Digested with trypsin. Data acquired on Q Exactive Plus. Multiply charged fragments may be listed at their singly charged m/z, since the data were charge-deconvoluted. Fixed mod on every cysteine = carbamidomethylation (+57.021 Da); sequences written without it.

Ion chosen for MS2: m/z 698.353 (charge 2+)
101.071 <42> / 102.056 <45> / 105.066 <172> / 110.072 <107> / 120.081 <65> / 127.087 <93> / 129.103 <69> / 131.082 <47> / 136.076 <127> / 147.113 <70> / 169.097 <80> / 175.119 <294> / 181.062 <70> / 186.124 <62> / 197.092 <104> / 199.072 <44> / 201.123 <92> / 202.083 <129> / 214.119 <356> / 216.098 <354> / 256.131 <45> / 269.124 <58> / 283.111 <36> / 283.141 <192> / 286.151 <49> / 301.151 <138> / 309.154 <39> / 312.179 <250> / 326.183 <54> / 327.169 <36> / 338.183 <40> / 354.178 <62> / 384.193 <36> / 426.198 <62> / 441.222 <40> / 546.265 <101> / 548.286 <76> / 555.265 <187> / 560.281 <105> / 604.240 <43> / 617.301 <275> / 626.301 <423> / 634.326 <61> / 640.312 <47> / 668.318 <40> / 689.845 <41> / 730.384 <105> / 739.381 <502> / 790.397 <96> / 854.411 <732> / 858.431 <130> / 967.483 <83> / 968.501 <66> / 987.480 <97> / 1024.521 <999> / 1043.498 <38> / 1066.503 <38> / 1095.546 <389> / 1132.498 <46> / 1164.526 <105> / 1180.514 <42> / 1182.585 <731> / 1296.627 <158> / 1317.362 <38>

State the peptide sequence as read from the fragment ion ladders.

Precursor m/z 698.353, charge 2+, neutral mass 1394.691 Da.

y ladder, starting at 19.018 for water plus a proton, read from the C-terminus:
y1 175.119: +156.101 = R
y2 312.179: +137.060 = H
y3 441.222: +129.043 = E
y4 555.265: +114.043 = N
y5 626.301: +71.036 = A
y6 739.381: +113.080 = L/I
y7 854.411: +115.030 = D
y9 1024.521: +170.110 = a gap (could be A + V, or G + L/I, in either order)
y10 1095.546: +71.025 = A
y11 1182.585: +87.039 = S
y12 1296.627: +114.042 = N
From the last y ion to the intact peptide (MH+): 99.07 = V

b series | from N-terminus | start H+ (1.007):
b2 214.119: +213.112 = a gap (could be G + R, or N + V, in either order)
b3 301.151: +87.032 = S

Partial sequence: VNSA[170.110 Da]DLANEHR. L stands for leucine or isoleucine, which have the same mass.

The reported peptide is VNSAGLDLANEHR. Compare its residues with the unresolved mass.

GL weighs 170.106, for the gap of 170.110.
Peptide mass: 1394.690 Da (calculated).

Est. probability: 0.99
Labelled peaks: y(1) +R 175.119 | y(2) +H 312.179 | y(3) +E 441.222 | y(4) +N 555.265 | y(5) +A 626.301 | y(6) +L 739.381 | y(7) +D 854.411 | y(9) +GL 1024.521 | y(10) +A 1095.546 | y(10)++ 548.286 | y(11) +S 1182.585 | y(12) +N 1296.627 | b(2) +VN 214.119 | b(3) +S 301.151 | y(12)-NH3++ 640.312 | b(2)-NH3 197.092 | b(3)-H2O 283.141 | b(4)-H2O 354.178 | a(2) 186.124 | precursor-NH3++ 689.845 | NS internal 202.083 | SAG internal 216.098 | immonium E 102.056 | immonium H 110.072